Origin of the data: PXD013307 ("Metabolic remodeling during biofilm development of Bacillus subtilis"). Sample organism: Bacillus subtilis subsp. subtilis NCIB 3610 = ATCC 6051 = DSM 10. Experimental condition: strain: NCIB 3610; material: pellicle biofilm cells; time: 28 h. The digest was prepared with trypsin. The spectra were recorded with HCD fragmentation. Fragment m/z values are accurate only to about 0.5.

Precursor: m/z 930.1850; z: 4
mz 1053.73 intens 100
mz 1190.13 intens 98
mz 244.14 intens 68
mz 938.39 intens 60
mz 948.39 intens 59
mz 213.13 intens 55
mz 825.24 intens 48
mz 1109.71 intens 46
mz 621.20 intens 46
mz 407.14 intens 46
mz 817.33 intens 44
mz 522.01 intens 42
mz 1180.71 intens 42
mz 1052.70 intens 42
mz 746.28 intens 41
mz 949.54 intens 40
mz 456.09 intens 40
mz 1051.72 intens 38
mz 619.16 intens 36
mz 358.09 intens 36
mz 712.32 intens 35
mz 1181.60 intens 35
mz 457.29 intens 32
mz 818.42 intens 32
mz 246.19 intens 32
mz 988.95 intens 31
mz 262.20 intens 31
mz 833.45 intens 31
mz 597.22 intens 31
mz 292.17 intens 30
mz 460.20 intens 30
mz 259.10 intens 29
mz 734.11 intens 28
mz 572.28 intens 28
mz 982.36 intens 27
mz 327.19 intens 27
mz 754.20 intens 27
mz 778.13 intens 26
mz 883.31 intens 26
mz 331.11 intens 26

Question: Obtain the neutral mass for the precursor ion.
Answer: Taking the proton mass 1.00728 off the m/z and then multiplying by 4 gives 3716.711 Da.

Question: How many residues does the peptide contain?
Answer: 30 residues in total.

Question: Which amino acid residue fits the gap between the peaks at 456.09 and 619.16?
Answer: The interval measures 163.07 and matches tyrosine (Y), residue mass 163.06.

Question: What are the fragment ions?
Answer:
y3 331.11
y4 460.20
y5 597.22
y6 712.32
y7 825.24
y8 938.39
y9 1051.72
y10 1180.71
y15^3 621.20
y16^2 988.95
y18^2 1109.71
b2 213.13
b3 327.19
b4 456.09
b5 619.16
b7 833.45
b8 948.39
b6 or y18-H2O^3 734.11
b8 M+1 949.54
y10 M+1 1181.60

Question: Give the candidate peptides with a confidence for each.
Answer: {"IVNEYDVDYQTC(cam)LEDC(cam)MELFELLIDHEAIK": 0.99}

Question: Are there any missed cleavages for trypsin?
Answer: None present.

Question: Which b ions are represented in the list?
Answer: b2, b3, b4, b5, b7 and b8.